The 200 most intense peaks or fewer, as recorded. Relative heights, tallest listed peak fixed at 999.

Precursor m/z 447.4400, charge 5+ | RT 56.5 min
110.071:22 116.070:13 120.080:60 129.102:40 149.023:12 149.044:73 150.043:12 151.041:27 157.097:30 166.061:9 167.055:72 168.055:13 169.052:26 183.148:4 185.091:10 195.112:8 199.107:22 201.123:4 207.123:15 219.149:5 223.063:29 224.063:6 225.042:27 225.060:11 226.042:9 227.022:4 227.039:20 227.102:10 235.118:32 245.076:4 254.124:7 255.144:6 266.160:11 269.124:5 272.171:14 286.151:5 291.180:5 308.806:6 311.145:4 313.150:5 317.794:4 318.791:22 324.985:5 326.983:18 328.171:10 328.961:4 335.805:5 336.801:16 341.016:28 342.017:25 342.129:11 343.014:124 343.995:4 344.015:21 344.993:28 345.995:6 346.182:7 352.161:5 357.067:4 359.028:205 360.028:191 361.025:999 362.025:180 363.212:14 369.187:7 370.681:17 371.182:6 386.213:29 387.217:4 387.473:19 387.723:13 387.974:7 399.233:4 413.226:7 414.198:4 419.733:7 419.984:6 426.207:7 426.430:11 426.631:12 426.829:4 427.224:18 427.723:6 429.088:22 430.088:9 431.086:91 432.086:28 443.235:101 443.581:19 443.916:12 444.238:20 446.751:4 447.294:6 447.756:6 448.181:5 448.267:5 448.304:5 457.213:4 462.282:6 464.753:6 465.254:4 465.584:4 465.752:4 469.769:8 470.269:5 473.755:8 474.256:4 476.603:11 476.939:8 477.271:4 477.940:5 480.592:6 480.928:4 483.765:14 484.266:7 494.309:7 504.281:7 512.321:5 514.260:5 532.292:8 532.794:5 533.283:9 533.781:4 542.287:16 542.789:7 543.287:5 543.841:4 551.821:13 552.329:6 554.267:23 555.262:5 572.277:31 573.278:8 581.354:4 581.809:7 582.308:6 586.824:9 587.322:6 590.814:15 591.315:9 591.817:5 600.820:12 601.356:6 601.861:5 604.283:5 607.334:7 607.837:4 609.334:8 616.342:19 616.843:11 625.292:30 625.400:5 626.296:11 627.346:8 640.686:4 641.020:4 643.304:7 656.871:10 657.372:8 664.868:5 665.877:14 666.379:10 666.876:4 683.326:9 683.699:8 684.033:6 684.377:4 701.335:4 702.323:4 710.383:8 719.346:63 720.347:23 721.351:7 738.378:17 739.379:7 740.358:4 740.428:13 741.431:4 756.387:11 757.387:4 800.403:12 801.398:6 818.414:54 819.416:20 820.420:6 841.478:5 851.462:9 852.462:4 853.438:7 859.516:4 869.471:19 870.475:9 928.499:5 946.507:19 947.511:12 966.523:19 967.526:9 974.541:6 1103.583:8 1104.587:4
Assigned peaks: 116.070 = y1+ +P | 272.171 = y2+ +R | 386.213 = y3+ +N | 443.235 = y4+ +G | 572.277 = y5+ +E | 719.346 = y6+ +F | 818.414 = y7+ +V | 946.507 = y8+ +K | 473.755 = y8++ | 542.287 = y9++ +H | 590.814 = y10++ +P | 640.686 = y16+++ | 683.699 = y17+++ +E | 185.091 = b2+ +SP | 414.198 = b7++ | 255.144 = y2-NH3+ | 369.187 = y3-NH3+ | 426.207 = y4-NH3+ | 554.267 = y5-H2O+ | 701.335 = y6-H2O+ | 702.323 = y6-NH3+ | 800.403 = y7-H2O+ | 928.499 = y8-H2O+ | 464.753 = y8-H2O++ | 533.283 = y9-H2O++ | 581.809 = y10-H2O++ | 157.097 = a2+ | 110.071 = immonium H | 120.080 = immonium F | 387.217 = y3+ isotope | 444.238 = y4+ isotope | 465.254 = y8-H2O++ isotope | 465.752 = y8-H2O++ 2nd isotope | 474.256 = y8++ isotope | 533.781 = y9-H2O++ isotope | 542.789 = y9++ isotope | 543.287 = y9++ 2nd isotope | 573.278 = y5+ isotope | 582.308 = y10-H2O++ isotope | 591.315 = y10++ isotope | 591.817 = y10++ 2nd isotope | 641.020 = y16+++ isotope | 684.033 = y17+++ isotope | 720.347 = y6+ isotope | 721.351 = y6+ 2nd isotope | 819.416 = y7+ isotope | 820.420 = y7+ 2nd isotope | 947.511 = y8+ isotope
Leading candidate: SPEDLERLLPHKVFEGNRP
How sure: 99%
Molecular formula: C99H157N29O30; Calculated monoisotopic mass: 2232.1651 Da; Mass error: -0.7 ppm; Intensity explained: 18%; Backbone bonds with an ion: 13 of 18; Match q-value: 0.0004; From protein: Glucose-6-phosphate isomerase (GPI, P06744); Protein's organism: Homo sapiens; Observed mass: 2232.164 Da

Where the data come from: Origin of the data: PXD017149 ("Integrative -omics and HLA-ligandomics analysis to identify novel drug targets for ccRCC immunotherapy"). The sample under study is from Homo sapiens. HLA ligandomics of clear cell renal cell carcinoma tumors, paired non-tumor kidney tissue and benign tissues was used to find tumor-exclusive HLA-presented peptides. These were intersected with ccRCC-enriched pathway genes from transcriptomics to propose immunotherapy targets. Recorded for this sample: material: tumor tissue; clinical group: clear cell renal cell carcinoma; extract: HLA class II peptides (Tü39 and L243 immunoprecipitation). No enzymatic digestion preceded the measurement of these peptides. Spectra from LTQ Orbitrap, fragmentation method HCD.